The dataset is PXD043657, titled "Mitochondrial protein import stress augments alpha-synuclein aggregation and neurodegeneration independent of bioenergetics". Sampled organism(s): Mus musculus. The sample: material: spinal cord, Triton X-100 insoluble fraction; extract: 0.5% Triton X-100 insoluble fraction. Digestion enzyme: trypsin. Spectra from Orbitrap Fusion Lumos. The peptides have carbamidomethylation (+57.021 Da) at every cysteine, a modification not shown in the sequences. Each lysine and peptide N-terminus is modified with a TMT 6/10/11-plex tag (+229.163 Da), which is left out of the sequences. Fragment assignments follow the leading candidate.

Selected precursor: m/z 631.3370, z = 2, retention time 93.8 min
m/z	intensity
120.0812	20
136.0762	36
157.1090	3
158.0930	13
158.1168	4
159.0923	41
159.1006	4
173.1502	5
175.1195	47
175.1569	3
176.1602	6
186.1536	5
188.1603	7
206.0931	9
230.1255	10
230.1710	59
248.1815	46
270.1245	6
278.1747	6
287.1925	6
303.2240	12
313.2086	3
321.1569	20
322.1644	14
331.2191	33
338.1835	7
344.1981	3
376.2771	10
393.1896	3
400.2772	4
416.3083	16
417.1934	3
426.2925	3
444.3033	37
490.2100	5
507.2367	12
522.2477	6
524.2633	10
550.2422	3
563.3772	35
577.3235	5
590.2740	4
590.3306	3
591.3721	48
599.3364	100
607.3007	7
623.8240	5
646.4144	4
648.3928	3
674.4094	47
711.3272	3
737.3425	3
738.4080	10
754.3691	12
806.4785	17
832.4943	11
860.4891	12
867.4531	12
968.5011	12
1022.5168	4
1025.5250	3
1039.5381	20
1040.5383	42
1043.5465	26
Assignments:
imm. F	120.0812
imm. Y	136.0762
y1-H2O	157.1090
y1-NH3	158.0930
imm. W	159.0923
y1	175.1195
whole tag	230.1710
a1	303.2240
y2-NH3	321.1569
b1	331.2191
y2	338.1835
a2	416.3083
b2-H2O	426.2925
b2	444.3033
y3-NH3	507.2367
y3	524.2633
a3	563.3772
b3	591.3721
precursor-CH4SO 2+	599.3364
y4-CH4SO	607.3007
b4-CH4SO	674.4094
b4	738.4080
y5-CH4SO	754.3691
b5-CH4SO	860.4891
y6-CH4SO	867.4531
Top hit: TIFM[Oxidation]WYR
Reliability: 99%
Mods: oxidation on M4 | Elemental formula: C58[13C]4H89N12[15N]O13S | Mass error: +5.3 ppm | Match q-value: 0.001 | From protein: 4-aminobutyrate aminotransferase, mitochondrial (Abat, P61922) | Location: 174-180 | Observed mass: 1260.659 Da